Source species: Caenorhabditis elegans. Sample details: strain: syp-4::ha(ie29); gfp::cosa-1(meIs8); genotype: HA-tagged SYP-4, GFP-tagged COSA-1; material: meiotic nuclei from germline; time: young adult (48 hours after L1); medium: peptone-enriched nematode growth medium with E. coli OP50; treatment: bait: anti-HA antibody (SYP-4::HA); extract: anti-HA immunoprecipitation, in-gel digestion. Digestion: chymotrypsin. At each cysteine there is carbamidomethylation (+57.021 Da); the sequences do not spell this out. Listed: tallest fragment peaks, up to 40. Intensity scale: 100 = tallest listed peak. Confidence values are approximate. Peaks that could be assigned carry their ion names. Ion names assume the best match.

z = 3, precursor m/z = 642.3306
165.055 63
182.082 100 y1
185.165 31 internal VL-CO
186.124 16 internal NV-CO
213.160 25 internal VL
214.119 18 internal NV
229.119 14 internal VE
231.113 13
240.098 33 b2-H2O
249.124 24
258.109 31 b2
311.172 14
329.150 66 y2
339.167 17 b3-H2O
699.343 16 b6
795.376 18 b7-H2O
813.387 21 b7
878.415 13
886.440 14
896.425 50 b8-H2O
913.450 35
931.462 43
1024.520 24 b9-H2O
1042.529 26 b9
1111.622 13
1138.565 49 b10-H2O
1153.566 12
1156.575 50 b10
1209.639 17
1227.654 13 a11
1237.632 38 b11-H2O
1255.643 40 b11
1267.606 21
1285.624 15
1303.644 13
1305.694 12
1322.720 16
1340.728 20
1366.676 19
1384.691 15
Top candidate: EQVARDNTKNVLVEFY [0.99]
Molecular formula: C85H133N23O28
Calculated mass: 1923.9690 Da
Error: +0.5 ppm
Bonds covered: 8 of 15
Protein match: Protein disulfide-isomerase 2 (pdi-2, Q17770)
Location: 374-389